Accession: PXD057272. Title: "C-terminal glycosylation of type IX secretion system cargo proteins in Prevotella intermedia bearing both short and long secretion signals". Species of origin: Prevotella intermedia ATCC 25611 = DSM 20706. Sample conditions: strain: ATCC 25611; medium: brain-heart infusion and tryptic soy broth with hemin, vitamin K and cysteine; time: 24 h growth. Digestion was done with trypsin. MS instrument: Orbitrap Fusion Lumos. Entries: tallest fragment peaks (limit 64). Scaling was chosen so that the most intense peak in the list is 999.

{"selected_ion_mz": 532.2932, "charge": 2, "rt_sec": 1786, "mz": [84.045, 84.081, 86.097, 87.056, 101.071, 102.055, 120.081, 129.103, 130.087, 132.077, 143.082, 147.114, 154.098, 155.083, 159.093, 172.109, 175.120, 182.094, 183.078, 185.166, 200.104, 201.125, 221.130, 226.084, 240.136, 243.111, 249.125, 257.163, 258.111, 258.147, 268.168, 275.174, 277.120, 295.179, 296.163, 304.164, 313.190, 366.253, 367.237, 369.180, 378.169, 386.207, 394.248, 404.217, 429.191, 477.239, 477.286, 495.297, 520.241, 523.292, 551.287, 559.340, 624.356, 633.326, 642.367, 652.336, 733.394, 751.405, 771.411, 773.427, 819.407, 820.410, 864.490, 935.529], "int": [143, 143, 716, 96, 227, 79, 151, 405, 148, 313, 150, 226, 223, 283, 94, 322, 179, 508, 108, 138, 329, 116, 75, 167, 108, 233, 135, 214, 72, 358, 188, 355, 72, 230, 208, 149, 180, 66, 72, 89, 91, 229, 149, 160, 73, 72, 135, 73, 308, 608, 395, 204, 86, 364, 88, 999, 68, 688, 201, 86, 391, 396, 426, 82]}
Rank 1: QAIVTFEQK (0.99)
PTMs: none
Theoretical neutral mass: 1062.5710 Da
Matched intensity: 68%
Cleavages seen: 8 of 8
Residues whose order the peaks leave open: none
Annotated peaks:
Imm-E-H2O	84.045
Imm-K-NH3	84.081
Imm-L/I	86.097
a1	101.071
Imm-E	102.055
Imm-F	120.081
y1-H2O	129.103
y1-NH3	130.087
y1	147.114
a2	172.109
b2-H2O	182.094
b2-NH3	183.078
b2	200.104
internal-VT	201.125
internal-TF-CO	221.130
internal-TF	249.125
y2-H2O	257.163
internal-EQ	258.111
y2-NH3	258.147
y2	275.174
internal-FE	277.120
b3-H2O	295.179
b3-NH3	296.163
b3	313.190
internal-TFE	378.169
y3-H2O	386.207
b4-H2O	394.248
y3	404.217
internal-VTFE	477.239
b5-H2O	495.297
precursor-H2O²⁺	523.292
y4	551.287
b6-H2O	642.367
y5	652.336
y6-H2O	733.394
y6	751.405
b7-H2O	771.411
y7	864.490
y8	935.529
Likely co-fragmented peptide: NQWLSEER, charge 2, m/z 531.25; its peaks: y1 175.120, b2 243.111, y2 304.164, b3 429.191, y4 520.241, y5 633.326, y6 819.407